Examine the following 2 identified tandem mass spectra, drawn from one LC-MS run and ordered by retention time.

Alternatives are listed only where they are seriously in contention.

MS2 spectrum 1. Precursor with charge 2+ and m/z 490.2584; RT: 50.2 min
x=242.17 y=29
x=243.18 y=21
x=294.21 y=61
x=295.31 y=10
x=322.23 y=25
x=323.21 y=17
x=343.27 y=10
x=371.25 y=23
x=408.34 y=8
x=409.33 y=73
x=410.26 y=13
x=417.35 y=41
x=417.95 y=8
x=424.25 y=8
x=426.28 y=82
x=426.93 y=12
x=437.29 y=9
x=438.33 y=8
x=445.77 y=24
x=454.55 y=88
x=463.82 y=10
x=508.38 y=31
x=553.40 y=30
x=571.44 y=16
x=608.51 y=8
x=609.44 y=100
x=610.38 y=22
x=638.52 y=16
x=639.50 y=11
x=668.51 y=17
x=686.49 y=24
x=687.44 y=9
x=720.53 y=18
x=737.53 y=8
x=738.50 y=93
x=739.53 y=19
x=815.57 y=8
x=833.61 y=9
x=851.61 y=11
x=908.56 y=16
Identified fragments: 294.21 [y2], 409.33 [y3], 508.38 [y4], 609.44 [y5], 738.50 [y6], 851.61 [y7], 426.28 [y7²⁺], 908.56 [y8], 242.17 [b3], 371.25 [b4], 571.44 [b6], 686.49 [b7], 553.40 [b6-H2O], 668.51 [b7-H2O], 815.57 [b8-H2O], 343.27 [a4], 833.61 [b8 or y7-H2O], 410.26 [y3 iso1], 610.38 [y5 iso1], 687.44 [b7 iso1], 739.53 [y6 iso1]
Proposed sequence: AGLETVN(deam)FK (confidence 0.99)
Calculated monoisotopic mass: 978.5022 Da

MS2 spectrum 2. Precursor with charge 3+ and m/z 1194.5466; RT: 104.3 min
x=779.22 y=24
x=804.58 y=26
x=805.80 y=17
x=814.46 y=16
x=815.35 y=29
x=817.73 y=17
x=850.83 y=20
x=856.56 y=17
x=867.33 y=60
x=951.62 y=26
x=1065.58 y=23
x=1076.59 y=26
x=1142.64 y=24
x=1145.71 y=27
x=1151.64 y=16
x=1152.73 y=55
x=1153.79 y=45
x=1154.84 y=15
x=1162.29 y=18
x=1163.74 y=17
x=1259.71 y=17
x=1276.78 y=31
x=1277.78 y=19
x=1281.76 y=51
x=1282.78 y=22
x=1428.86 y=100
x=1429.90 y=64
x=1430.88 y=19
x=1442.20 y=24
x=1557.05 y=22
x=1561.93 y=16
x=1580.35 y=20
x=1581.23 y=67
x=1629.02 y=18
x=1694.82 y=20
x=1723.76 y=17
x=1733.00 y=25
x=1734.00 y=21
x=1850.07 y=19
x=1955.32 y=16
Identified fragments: 804.58 [y7], 951.62 [y8], 1065.58 [y9], 1152.73 [y10], 1281.76 [y11], 1428.86 [y12], 1557.05 [y13], 779.22 [y13²⁺], 814.46 [y14²⁺], 1850.07 [y16], 1580.35 [y27²⁺], 856.56 [b7], 1076.59 [b9], 1163.74 [b10], 1276.78 [b11], 817.73 [b14²⁺], 1733.00 [b15], 867.33 [b15²⁺], 1629.02 [y28-H2O²⁺], 1145.71 [b10-H2O], 1277.78 [b11 iso1], 1282.78 [y11 iso1], 1429.90 [y12 iso1], 1734.00 [b15 iso1]
Proposed sequence: HGLDNYRGYSLGNWVC(triox)AAKFESNFNTQATNR (confidence 0.85)
Calculated monoisotopic mass: 3580.6178 Da

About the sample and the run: Organism: Gallus gallus. Sample details: strain: Lohmann Tradition laying hens; material: egg vitelline membrane; time: 28 days storage; treatment: storage at 20 °C. Digestion of the proteins employed trypsin. The mass spectrometer used for acquisition was LTQ Orbitrap Velos. Fragment tolerance: 0.5 m/z.